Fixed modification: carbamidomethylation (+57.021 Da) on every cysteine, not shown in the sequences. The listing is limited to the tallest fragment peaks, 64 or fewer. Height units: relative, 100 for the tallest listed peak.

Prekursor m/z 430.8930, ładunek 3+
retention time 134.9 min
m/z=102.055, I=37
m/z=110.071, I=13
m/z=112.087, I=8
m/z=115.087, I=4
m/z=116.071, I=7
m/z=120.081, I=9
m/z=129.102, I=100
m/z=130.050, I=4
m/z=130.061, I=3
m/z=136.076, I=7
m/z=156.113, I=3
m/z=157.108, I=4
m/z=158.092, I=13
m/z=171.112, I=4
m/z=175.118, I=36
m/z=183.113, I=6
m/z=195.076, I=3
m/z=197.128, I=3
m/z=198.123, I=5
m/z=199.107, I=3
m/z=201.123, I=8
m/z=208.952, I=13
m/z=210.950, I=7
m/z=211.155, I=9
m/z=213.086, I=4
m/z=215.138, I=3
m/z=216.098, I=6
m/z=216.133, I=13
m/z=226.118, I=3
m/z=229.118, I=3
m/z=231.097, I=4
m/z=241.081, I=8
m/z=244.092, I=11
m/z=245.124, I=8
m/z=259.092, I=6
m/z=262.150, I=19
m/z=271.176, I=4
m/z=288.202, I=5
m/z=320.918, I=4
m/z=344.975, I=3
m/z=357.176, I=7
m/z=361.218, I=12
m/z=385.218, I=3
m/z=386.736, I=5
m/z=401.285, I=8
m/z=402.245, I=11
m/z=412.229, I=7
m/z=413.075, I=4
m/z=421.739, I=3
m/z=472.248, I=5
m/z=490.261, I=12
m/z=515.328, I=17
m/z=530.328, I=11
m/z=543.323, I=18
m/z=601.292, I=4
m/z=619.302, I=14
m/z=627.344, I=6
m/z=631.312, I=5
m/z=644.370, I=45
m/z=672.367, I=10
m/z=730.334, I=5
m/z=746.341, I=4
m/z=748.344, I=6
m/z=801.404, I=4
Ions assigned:
175.118 → y1
262.150 → y2
361.218 → y3
490.261 → y4
619.302 → y5
748.344 → y6
543.323 → b5
672.367 → b6
801.404 → b7
157.108 → y1-H2O
158.092 → y1-NH3
245.124 → y2-NH3
472.248 → y4-H2O
601.292 → y5-H2O
730.334 → y6-H2O
120.081 → b2-NH3++
412.229 → b4-H2O
515.328 → a5
644.370 → a6
102.055 → imm E
112.087 → imm R-NH3
Peptide candidates:
  RVSSLEEEVSR | 0.99
Theoretical neutral mass: 1289.6575 Da
Error: -0.3 ppm
Intensity explained: 46%
Bonds covered: 6 of 10
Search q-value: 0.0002
Precursor neutral mass: 1289.657 Da
Stretches of unproven order: R1-L5

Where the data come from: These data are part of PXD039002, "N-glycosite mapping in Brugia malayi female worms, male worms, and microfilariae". Sample source (organism): Brugia malayi. Enzymatic digestion was performed using trypsin. Spectrometer: Q Exactive.